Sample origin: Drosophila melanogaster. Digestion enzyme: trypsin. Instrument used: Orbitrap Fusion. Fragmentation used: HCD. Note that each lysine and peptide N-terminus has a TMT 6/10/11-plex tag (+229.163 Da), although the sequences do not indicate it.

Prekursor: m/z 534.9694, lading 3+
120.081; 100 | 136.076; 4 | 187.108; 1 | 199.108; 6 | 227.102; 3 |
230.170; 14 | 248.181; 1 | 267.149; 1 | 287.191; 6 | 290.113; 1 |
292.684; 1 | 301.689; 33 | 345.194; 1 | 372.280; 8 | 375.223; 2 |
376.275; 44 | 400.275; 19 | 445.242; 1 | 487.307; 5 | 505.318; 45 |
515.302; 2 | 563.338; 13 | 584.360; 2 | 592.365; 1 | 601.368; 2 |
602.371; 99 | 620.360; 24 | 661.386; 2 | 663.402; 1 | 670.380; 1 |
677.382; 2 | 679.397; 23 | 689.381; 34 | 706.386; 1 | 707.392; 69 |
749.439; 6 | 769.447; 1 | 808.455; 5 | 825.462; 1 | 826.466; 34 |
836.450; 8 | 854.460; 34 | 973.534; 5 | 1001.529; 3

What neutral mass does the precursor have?
Subtract 1.00728 from the m/z and multiply the result by 3: 1601.886 Da.

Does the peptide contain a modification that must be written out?
No, there is none to report.

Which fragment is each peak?
120.081 Imm-F
136.076 Imm-Y
199.108 PE-CO internal
227.102 PE internal
230.170 whole tag
287.191 b1
292.684 y3-H2O(2+)
301.689 y3(2+)
372.280 a2
375.223 y4(2+)
376.275 y1
400.275 b2
487.307 y2-H2O
505.318 y2
563.338 b3
584.360 y3-H2O
592.365 a4
602.371 y3
620.360 b4
679.397 a5
689.381 b5-H2O
707.392 b5
749.439 y4
826.466 a6
836.450 b6-H2O
854.460 b6
973.534 a7
1001.529 b7

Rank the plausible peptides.
GIYGSFFPEK
Estimated probability: 99%

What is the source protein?
Epoxide hydrolase (Jheh3, A0A023SGM0), residues 272 to 281.

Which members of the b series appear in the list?
b1, b2, b3, b4, b5, b6 and b7.